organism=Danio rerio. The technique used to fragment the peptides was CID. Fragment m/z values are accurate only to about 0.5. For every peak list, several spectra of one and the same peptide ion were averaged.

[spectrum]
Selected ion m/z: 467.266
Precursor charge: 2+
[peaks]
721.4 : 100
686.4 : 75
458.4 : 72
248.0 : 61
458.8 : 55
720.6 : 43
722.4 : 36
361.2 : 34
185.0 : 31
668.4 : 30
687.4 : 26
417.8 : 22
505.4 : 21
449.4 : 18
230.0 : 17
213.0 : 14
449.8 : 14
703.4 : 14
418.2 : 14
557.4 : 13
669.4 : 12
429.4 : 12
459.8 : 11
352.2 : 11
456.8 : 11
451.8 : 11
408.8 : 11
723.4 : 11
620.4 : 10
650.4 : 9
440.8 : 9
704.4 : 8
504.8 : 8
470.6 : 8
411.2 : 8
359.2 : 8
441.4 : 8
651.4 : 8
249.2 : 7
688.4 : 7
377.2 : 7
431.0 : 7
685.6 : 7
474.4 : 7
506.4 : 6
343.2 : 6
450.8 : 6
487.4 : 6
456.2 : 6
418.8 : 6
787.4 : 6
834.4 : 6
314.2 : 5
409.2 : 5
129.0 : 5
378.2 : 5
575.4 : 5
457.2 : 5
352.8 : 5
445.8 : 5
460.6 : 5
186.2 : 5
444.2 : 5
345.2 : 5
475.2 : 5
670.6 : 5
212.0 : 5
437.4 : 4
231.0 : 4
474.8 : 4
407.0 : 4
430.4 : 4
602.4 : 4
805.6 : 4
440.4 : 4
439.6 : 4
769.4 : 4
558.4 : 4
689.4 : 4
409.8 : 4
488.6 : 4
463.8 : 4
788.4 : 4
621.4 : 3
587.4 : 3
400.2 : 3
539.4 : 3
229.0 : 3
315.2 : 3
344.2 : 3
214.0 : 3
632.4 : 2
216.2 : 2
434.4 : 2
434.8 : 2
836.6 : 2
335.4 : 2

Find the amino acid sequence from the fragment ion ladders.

Charge 2+ and m/z 467.266 put the neutral mass of the precursor at 932.517 Da.

Series: y; read from: C-terminus; start: water plus a proton (19.018):
y2 248.0: +229.0 = tentatively D + N, or K/Q + T, order unknown
y3 377.2: +129.2 = E
y4 505.4: +128.2 = K/Q
y5 620.4: +115.0 = D
y6 721.4: +101.0 = T
y7 834.4: +113.0 = L/I
The last y ion falls 99.1 short of MH+, which corresponds to V

From the N-terminus, the b series, with one proton (1.007) as its origin:
b2 213.0: +212.0 = tentatively D + P, or L/I + V, order unknown
b3 314.2: +101.2 = T
b4 429.4: +115.2 = D
b5 557.4: +128.0 = K/Q
b6 686.4: +129.0 = E
b7 787.4: +101.0 = T
Delta mass, final b ion to full peptide (MH+ minus water): 128.1 = K/Q

The matched sequence, VLTDKETK, has a theoretical mass of 932.518 Da. The ladders do not distinguish L from I or K from Q.

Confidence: near certain, 99%
Peaks accounted for: 248.0 y2 | 377.2 y3 | 505.4 y4 | 620.4 y5 | 721.4 y6 | 361.2 y6++ | 834.4 y7 | 417.8 y7++ | 213.0 b2 | 314.2 b3 | 429.4 b4 | 557.4 b5 | 686.4 b6 | 787.4 b7 | 359.2 y3-H2O | 487.4 y4-H2O | 602.4 y5-H2O | 703.4 y6-H2O | 411.2 b4-H2O | 539.4 b5-H2O | 668.4 b6-H2O | 769.4 b7-H2O | 185.0 a2 | 458.4 prec-H2O++ | 430.4 b4 M+1 | 506.4 y4 M+1 | 558.4 b5 M+1 | 621.4 y5 M+1 | 687.4 b6 M+1 | 722.4 y6 M+1 | 788.4 b7 M+1